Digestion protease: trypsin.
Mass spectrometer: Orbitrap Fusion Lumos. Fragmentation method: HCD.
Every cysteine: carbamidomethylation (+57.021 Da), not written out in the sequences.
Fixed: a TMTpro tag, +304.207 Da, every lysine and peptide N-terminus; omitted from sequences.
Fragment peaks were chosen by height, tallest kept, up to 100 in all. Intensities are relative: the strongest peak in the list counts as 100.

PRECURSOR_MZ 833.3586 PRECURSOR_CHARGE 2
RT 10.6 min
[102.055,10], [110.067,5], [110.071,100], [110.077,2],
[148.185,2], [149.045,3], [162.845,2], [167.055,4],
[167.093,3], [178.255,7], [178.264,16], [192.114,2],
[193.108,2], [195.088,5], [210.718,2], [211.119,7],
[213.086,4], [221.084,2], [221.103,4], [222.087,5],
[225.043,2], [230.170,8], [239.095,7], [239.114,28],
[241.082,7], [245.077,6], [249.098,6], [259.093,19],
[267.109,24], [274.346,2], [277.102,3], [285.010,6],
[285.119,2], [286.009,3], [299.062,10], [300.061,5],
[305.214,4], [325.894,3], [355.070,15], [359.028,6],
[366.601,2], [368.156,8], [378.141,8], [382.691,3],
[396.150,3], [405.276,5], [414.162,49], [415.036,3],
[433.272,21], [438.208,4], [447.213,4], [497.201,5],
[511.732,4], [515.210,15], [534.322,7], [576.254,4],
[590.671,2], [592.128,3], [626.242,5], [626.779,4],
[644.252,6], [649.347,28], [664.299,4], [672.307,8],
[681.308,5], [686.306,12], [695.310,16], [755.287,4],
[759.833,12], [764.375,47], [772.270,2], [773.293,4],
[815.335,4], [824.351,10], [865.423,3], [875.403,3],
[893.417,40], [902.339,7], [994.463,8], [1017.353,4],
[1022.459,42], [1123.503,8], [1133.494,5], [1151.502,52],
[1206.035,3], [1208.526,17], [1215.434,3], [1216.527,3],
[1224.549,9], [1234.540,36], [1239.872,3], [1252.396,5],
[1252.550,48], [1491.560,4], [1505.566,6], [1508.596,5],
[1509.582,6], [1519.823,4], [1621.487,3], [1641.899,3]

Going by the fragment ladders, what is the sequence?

In neutral form, the 2+ precursor at m/z 833.3586 has a mass of 1664.703 Da.

y-ion series, C-terminus onward, starting at 19.018 (water plus a proton):
y2 277.102: +258.084 = a mass that would fit E + E
y3 414.162: +137.060 = H
y4 515.210: +101.048 = T
y5 644.252: +129.042 = E
y6 773.293: +129.041 = E
y7 902.339: +129.046 = E
From: last y ion; to: whole peptide (MH+); difference: 763.37 = a gap that this step does not resolve

With a proton (1.007) as the starting point, the b ladder from the N-terminus reads:
b1 433.272: +432.265 = Q with the terminal +304.21
b2 534.322: +101.050 = T
b3 649.347: +115.025 = D
b4 764.375: +115.028 = D
b5 893.417: +129.042 = E
b6 1022.459: +129.042 = E
b7 1151.502: +129.043 = E
b8 1252.550: +101.048 = T
Subtract the last b ion from the whole peptide (MH+, less water): 395.15 = a gap that this step does not resolve

Sequence with mass gaps: QTDDEEETH{258.084}.

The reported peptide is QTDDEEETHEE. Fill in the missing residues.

EE accounts for the 258.084 gap (calc. 258.085).
Total: 1664.697 Da calculated, 1664.703 Da from the precursor.

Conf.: 99%
What each peak is: 277.102 is y2, 414.162 is y3, 515.210 is y4, 644.252 is y5, 773.293 is y6, 902.339 is y7, 433.272 is b1, 534.322 is b2, 649.347 is b3, 764.375 is b4, 893.417 is b5, 1022.459 is b6, 1151.502 is b7, 1252.550 is b8, 695.310 is b9++, 759.833 is b10++, 259.093 is y2-H2O, 396.150 is y3-H2O, 497.201 is y4-H2O, 626.242 is y5-H2O, 755.287 is y6-H2O, 378.141 is y6-H2O++, 1215.434 is y10-H2O, 875.403 is b5-H2O, 1133.494 is b7-H2O, 1234.540 is b8-H2O, 686.306 is b9-H2O++, 405.276 is a1, 865.423 is a5, 994.463 is a6, 1123.503 is a7, 1224.549 is a8, 824.351 is p-H2O++, 211.119 is internal TH-CO, 221.103 is internal TH-H2O, 239.114 is internal TH, 245.077 is internal DE, 249.098 is internal HE-H2O, 267.109 is internal HE, 368.156 is internal ETH, 102.055 is imm. E, 110.071 is imm. H, 305.214 is cleaved tag